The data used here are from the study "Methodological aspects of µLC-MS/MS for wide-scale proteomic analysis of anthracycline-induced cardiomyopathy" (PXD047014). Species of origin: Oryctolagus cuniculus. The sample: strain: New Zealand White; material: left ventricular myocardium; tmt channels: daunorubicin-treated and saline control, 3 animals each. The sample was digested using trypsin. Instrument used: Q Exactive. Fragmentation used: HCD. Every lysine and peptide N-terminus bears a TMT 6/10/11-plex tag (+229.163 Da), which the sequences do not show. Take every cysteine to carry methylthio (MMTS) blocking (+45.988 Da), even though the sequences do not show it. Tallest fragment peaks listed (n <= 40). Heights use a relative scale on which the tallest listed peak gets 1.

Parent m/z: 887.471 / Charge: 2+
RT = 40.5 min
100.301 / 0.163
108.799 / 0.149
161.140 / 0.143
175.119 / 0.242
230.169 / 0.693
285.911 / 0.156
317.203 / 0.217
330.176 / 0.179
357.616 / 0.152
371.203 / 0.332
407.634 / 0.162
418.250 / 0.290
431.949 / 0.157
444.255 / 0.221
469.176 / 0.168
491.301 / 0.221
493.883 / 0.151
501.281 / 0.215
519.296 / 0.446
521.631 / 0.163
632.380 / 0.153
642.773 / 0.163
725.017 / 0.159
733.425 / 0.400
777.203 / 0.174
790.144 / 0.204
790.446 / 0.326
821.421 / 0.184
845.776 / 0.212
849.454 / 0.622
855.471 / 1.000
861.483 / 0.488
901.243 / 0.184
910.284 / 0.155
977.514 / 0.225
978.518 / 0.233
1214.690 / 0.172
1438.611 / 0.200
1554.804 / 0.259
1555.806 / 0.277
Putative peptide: STTLTGAPPAGM[+15.9949]APTR (very strong, 99%)
Molecular formula: C72[13C]4H129N20[15N]O25S | Matched intensity: 58% | Cleavages seen: 9 of 15 | Protein: Microtubule-associated protein (MAP4, A0A5F9CXY5) | Organism: Oryctolagus cuniculus
Interpreted peaks: 175.12 is y1, 230.17 is cleaved tag, 317.20 is b1, 418.25 is b2, 444.26 is y4, 491.30 is a3, 501.28 is b3-H2O, 519.30 is b3, 632.38 is b4, 733.43 is b5, 790.45 is b6, 849.45 is y9-CH4SO, 855.47 is p-CH4SO(2+), 861.48 is b7, 977.51 is y11-CH4SO, 978.52 is y11-CH4SO M+1